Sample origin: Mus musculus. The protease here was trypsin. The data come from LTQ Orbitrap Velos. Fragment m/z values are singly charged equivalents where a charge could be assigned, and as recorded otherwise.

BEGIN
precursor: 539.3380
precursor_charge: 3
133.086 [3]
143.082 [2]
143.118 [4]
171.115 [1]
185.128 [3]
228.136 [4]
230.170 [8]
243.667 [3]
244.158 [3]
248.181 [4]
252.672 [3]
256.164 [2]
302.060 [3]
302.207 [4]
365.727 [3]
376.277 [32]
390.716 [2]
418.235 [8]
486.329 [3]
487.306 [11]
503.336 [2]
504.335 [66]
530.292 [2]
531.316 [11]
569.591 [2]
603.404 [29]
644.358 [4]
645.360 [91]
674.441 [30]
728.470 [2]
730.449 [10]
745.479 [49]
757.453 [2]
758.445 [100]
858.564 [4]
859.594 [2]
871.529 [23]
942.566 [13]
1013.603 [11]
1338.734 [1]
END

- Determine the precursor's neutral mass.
  Applying (m/z − 1.00728) × 3 yields 1614.992 Da.

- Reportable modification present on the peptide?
  Yes. To report: a TMT 6/10/11-plex tag on the N-terminus and a TMT 6/10/11-plex tag on K11.

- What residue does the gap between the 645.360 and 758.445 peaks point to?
  Observed difference: 113.085. Matching residue: leucine or isoleucine (L/I). Residue mass: 113.084.

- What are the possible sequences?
  (tmt)-GMINIIAAVQK(tmt)
Match probability: 99%

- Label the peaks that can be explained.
    143.082 int AA
  143.118 int AV-CO
  171.115 int AV
  185.128 int IA
  228.136 int IN
  230.170 cleaved tag
  244.158 y2-NH3^2
  252.672 y2^2
  256.164 int IAA
  302.207 y3^2
  376.277 y1
  418.235 b2
  486.329 y7^2
  487.306 y2-NH3
  504.335 y2
  531.316 b3
  603.404 y3
  645.360 b4
  674.441 y4
  730.449 a5
  745.479 y5
  758.445 b5
  858.564 y6
  871.529 b6
  942.566 b7
  1013.603 b8

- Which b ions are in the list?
  b2, b3, b4, b5, b6, b7 and b8.

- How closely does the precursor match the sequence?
  By calculation the m/z is 539.3372, which means an error of +1.5 ppm.

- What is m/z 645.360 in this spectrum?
  The signal at m/z 645.360 corresponds to b4, namely the first 4 residues (GMIN), charge 1+.

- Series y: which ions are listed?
  y1, y2, y3, y4, y5, y6 and y7.